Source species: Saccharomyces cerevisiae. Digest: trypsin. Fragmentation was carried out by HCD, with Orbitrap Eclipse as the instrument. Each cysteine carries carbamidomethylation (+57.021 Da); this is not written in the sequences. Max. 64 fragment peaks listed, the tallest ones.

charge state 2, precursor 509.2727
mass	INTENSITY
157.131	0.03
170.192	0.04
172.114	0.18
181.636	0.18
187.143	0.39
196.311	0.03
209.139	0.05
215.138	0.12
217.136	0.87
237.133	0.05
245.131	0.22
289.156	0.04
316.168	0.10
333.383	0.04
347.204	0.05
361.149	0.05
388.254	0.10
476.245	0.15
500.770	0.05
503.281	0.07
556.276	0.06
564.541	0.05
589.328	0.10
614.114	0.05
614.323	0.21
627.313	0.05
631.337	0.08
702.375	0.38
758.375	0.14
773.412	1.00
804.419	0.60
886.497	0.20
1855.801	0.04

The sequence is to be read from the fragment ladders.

Neutral mass 1016.531 Da (precursor m/z 509.2727, 2+).

y ions read from the C-terminal end; the starting point is water plus a proton (19.018):
y? 388.254: +369.236 = a gap of unknown composition
y? 503.281: +115.027 = D
y? 631.337: +128.056 = Q
y? 702.375: +71.038 = A
y? 773.412: +71.037 = A
y? 886.497: +113.085 = L/I
From the final y ion to the full peptide (MH+): 131.04 = M

Starting from a proton (1.007), the b series reads from the N-terminus:
b2 245.131: +244.124 = a gap that may be F + P, or L/I + M (this step gives no order)
b3 316.168: +71.037 = A

The steps fix MLAAQD[gap 369.236], where a mass stands for residues that they leave open. L = Leu or Ile.

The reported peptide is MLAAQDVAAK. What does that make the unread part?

The gap of 369.236 is VAAK, calculated 369.238.
Calculated mass 1016.532 Da; observed 1016.531 Da.

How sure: 99%
Matched peaks: 388.254 [y4], 503.281 [y5], 631.337 [y6], 702.375 [y7], 773.412 [y8], 886.497 [y9], 245.131 [b2], 316.168 [b3], 217.136 [a2]